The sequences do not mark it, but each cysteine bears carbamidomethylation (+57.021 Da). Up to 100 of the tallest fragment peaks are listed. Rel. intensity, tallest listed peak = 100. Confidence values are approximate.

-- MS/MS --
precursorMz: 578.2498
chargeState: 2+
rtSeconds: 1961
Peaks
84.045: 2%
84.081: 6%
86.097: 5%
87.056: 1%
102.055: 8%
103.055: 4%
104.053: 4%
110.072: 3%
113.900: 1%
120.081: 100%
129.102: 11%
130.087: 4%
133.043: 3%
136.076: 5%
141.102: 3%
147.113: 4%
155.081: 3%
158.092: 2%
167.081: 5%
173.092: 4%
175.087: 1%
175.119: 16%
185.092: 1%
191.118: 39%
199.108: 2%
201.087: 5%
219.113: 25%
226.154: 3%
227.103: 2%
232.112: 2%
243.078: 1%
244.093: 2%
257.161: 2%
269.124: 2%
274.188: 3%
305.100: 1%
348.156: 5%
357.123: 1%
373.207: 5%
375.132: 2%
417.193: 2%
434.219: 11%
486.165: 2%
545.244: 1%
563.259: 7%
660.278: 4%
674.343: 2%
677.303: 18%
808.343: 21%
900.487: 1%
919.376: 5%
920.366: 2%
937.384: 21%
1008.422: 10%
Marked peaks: y1 +R 175.119, y2 +V 274.188, y3 +C 434.219, y4 +E 563.259, y5 +N 677.303, y6 +M 808.343, y7 +E 937.384, y8 +A 1008.422, b2 +FA 219.113, b3 +E 348.156, y1-17 158.092, y2-17 257.161, y3-17 417.193, y4-18 545.244, y5-17 660.278, y7-18 919.376, y7-17 920.366, a2 191.118, internal AE-28 173.092, internal AE 201.087, internal NE 244.093, internal EMN-18 357.123, internal EMN 375.132, Imm-E-18 84.045, Imm-N 87.056, Imm-E 102.055, Imm-M 104.053, Imm-F 120.081, Imm-C(cam) 133.043
Best match: FAEMNECVR, probability 99%
PTMs: only the fixed ones
Formula: C47H74N14O16S2
Precursor neutral mass: 1154.485 Da
Order not shown by the fragments: none

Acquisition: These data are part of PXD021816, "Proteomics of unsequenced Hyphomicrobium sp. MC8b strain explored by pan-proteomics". The sample was prepared from Hyphomicrobium sp. MC8b. Recorded for this sample: strain: MC8b; material: cells; medium: mineral minimal medium; time: exponential phase; genome: PRJEB40967. The proteins were cleaved with trypsin. Instrument used: Q Exactive HF.